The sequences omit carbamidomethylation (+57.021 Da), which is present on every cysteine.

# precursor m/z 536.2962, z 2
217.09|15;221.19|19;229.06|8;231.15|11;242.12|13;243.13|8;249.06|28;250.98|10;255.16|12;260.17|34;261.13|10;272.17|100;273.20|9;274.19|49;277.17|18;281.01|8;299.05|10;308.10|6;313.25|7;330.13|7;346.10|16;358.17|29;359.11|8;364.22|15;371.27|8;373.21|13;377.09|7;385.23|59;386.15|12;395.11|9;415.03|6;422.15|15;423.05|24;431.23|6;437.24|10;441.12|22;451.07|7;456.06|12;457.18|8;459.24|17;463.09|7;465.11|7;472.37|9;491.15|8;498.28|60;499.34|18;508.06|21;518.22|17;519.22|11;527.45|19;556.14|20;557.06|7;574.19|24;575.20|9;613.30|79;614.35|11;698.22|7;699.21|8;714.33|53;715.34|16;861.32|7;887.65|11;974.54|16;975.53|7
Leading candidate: (pyro)-QVFTDLLPR
Estimated confidence: very strong
Mods: cyclisation to pyroglutamate on the N-terminus; Formula: C50H78N12O14; Explained intensity: 51%; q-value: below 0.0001; Organism: Bacillus subtilis; Measured neutral mass: 1070.578 Da
Labelled peaks: {"272.17": "y(2)+", "385.23": "y(3)+", "498.28": "y(4)+", "613.30": "y(5)+", "714.33": "y(6)+", "861.32": "y(7)+", "358.17": "b(3)+", "459.24": "b(4)+", "574.19": "b(5)+", "441.12": "b(4)-H2O+", "556.14": "b(5)-H2O+", "330.13": "a(3)+", "527.45": "precursor-H2O++", "359.11": "b(3)+ isotope", "386.15": "y(3)+ isotope", "499.34": "y(4)+ isotope", "557.06": "b(5)-H2O+ isotope", "575.20": "b(5)+ isotope", "614.35": "y(5)+ isotope", "715.34": "y(6)+ isotope"}

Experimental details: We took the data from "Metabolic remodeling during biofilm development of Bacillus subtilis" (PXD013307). This sample is of Bacillus subtilis subsp. subtilis NCIB 3610 = ATCC 6051 = DSM 10 origin. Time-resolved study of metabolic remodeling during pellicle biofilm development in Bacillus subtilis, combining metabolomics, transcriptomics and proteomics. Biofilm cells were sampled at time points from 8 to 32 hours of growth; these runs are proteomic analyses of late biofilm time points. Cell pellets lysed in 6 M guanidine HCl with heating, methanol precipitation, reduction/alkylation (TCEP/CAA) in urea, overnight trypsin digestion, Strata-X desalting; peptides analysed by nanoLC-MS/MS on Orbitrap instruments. Recorded for this sample: strain: NCIB 3610; material: pellicle biofilm cells; time: 28 h. Proteolysis was carried out with trypsin. Precursor fragmentation: HCD. Expect fragment mass errors of up to 0.5 m/z.